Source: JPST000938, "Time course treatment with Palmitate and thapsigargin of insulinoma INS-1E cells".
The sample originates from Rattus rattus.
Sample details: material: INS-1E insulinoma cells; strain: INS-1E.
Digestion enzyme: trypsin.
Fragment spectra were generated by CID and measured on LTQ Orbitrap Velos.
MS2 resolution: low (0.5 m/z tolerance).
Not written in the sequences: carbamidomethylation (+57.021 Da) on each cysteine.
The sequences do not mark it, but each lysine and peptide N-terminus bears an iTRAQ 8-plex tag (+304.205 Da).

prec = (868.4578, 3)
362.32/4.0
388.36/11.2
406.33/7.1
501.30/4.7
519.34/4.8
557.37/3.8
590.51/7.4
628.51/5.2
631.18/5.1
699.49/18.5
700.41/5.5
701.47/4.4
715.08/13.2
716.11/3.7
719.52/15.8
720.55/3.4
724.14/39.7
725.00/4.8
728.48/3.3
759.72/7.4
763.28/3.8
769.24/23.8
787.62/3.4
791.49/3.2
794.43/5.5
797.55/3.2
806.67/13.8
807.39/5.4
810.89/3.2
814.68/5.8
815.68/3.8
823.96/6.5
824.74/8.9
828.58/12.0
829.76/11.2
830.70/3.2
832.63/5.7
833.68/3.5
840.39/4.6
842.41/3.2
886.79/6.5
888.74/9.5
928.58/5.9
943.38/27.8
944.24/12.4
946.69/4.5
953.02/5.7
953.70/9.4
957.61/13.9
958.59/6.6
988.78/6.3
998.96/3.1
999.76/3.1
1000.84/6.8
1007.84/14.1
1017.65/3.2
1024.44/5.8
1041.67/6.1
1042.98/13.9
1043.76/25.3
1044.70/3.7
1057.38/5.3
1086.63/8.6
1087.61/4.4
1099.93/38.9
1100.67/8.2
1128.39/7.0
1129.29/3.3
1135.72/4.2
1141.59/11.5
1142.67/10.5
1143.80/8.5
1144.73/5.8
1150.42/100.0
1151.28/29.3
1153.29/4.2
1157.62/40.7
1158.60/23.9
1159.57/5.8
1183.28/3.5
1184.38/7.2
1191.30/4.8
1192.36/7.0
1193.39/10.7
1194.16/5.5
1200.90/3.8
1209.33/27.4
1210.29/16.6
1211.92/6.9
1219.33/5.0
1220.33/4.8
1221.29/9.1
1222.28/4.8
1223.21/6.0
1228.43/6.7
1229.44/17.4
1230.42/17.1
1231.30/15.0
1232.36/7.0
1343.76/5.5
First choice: TLAEINASRADAEEEAATRIPA
ID confidence: near certain, 99%
Modified residues: only the fixed ones | Molecular formula: C102[13C]7H183N32[15N]O40 | Theoretical neutral mass: 2602.3505 Da | Mass error: +0.4 ppm | Explained intensity: 40% | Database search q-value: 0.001 | Measured neutral mass: 2602.352 Da | Order not fixed by the main ion series: S8-R9, A10-D11, T18-I20, P21-A22
Fragment ions: 406.33 -> b_1, 519.34 -> b_2, 557.37 -> y_5, 590.51 -> b_3, 699.49 -> y_7, 700.41 -> y_7 iso1, 715.08 -> b_11-H2O++, 719.52 -> b_4, 720.55 -> b_4 iso1, 724.14 -> b_11++, 806.67 -> b_20+++, 828.58 -> y_8, 832.63 -> b_5, 833.68 -> b_5 iso1, 888.74 -> b_14++, 928.58 -> b_6-H2O, 943.38 -> y_18++, 946.69 -> b_6, 953.02 -> b_15++, 957.61 -> y_9, 958.59 -> y_9 iso1, 1007.84 -> y_19++, 1017.65 -> b_7, 1042.98 -> y_20++, 1086.63 -> y_10, 1087.61 -> y_10 iso1, 1099.93 -> y_21++, 1157.62 -> y_11, 1158.60 -> y_11 iso1, 1209.33 -> b_20++, 1343.76 -> y_13